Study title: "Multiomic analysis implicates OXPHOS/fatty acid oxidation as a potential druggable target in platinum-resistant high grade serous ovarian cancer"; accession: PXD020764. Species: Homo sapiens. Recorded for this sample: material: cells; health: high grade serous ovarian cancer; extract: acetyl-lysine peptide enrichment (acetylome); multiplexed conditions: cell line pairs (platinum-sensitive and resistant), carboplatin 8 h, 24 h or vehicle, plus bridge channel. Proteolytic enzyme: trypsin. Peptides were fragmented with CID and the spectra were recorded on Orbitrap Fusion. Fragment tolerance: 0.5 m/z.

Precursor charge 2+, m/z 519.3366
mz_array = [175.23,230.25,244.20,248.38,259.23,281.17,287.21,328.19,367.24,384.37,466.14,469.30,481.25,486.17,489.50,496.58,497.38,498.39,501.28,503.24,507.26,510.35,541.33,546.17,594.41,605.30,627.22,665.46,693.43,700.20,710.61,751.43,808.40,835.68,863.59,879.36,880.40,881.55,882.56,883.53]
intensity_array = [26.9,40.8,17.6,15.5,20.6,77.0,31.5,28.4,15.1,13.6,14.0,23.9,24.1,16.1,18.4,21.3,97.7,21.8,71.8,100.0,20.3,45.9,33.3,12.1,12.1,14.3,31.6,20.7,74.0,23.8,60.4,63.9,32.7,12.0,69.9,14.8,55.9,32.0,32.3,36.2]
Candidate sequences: {"[TMT6plex]-GPLPVK[Acetyl]R": "confident, 99%"}
Mods: a TMT 6/10/11-plex tag on the N-terminus and acetylation on K6; Formula: C45[13C]4H85N12[15N]O11; Monoisotopic mass: 1036.6596 Da; Mass error: -0.9 ppm; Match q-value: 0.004; Residues whose order the peaks leave open: none
Fragment assignments: y1 (175.23); a1 (259.23); b1 (287.21); y2-NH3 or y5++ (328.19); b2 (384.37); a3 (469.30); b3 (497.38); b3 13C (498.39); parent-H2O++ (510.35); y4 (541.33); b4 (594.41); a5 (665.46); b5 (693.43); y6 (751.43); b6 (863.59)